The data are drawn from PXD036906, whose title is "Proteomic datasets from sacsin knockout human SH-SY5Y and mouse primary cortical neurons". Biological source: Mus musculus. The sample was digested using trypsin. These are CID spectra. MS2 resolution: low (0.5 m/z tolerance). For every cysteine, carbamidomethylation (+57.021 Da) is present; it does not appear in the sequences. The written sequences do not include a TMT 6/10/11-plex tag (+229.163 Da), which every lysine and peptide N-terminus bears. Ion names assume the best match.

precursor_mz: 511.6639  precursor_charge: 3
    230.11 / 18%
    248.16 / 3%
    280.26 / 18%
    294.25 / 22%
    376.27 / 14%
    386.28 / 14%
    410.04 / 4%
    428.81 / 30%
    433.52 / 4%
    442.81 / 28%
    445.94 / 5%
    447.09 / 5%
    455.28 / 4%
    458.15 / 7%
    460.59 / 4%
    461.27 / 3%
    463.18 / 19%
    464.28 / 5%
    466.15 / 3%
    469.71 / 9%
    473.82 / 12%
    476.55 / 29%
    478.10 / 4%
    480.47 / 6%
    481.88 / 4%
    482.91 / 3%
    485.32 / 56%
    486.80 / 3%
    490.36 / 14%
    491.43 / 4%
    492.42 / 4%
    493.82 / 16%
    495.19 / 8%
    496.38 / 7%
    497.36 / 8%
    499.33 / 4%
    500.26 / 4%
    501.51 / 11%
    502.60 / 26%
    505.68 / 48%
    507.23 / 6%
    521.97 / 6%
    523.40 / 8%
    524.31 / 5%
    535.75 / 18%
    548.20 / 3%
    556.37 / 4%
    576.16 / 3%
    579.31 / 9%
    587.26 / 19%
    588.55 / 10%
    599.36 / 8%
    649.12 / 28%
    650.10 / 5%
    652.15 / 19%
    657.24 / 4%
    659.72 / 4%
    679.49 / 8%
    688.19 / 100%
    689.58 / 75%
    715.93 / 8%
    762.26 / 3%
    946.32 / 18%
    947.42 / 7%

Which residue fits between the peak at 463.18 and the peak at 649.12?
The gap amounts to 185.94; the matching residue is tryptophan (W) at residue mass 186.08.

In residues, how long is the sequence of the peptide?
7 residues.

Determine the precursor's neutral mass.
With 1.00728 as the proton mass, (m/z − 1.00728) × 3 = 1531.970 Da.

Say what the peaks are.
376.27	y1
463.18	y2
649.12	y3
762.26	y4
946.32	y6
473.82	y6++
587.26	b1
294.25	b1++
386.28	b3++
442.81	b4++
535.75	b5++
579.31	b6++
505.68	p-H2O+++
464.28	y2 isotope
650.10	y3 isotope
947.42	y6 isotope

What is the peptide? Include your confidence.
KPSIWSK
Conf.: 99%

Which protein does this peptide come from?
Coiled-coil domain-containing protein 174 (Ccdc174, Q3U155), residues 50 to 56.

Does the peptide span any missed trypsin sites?
Count: 0.

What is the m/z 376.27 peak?
Assignment for m/z 376.27: y1, i.e. the last residue (K), charge 1+.